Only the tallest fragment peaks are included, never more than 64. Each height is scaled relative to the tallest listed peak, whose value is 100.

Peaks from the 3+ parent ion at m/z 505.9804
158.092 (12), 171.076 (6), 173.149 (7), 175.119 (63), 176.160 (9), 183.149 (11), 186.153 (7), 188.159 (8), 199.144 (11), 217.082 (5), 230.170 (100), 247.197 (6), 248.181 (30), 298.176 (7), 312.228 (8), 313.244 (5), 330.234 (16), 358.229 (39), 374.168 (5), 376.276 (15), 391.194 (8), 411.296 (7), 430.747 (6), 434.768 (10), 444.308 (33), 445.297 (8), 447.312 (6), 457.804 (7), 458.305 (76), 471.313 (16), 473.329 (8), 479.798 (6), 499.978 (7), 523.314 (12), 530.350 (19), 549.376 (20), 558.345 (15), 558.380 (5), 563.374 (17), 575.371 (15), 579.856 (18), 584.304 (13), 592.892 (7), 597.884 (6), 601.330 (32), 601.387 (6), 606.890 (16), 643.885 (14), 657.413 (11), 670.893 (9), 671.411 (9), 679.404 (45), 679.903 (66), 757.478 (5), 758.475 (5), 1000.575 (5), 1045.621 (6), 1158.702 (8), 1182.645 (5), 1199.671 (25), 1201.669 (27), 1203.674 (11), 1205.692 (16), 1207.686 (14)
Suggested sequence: [+229.1629]-QLSK[+229.1629]PLSER
Confidence in the match: very high, 99%
Modified residues: a TMT 6/10/11-plex tag on the N-terminus and a TMT 6/10/11-plex tag on K4; Mass error: +0.5 ppm; Taxon: Rattus norvegicus
Interpreted peaks:
y1 175.12
y3 391.19
y5 601.33
y6^2 479.80
y7 1045.62
y7^2 523.31
y8 1158.70
y8^2 579.86
b1 358.23
b2 471.31
b3 558.35
b4^2 458.31
b6^2 563.37
b7^2 606.89
b8^2 671.41
y1-NH3 158.09
y3-NH3 374.17
y5-NH3 584.30
b7-H2O^2 597.88
a1 330.23
a3 530.35
precursor-H2O^3 499.98
internal PLS 298.18
internal LSK[+229.1629] 558.38
tag ion 230.17

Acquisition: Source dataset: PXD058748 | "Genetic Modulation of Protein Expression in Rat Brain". The sample analysed here came from Rattus norvegicus. Recorded for this sample: material: whole brain. Protease for the digest: trypsin. Instrument used: Orbitrap Fusion. Fragmentation used: HCD.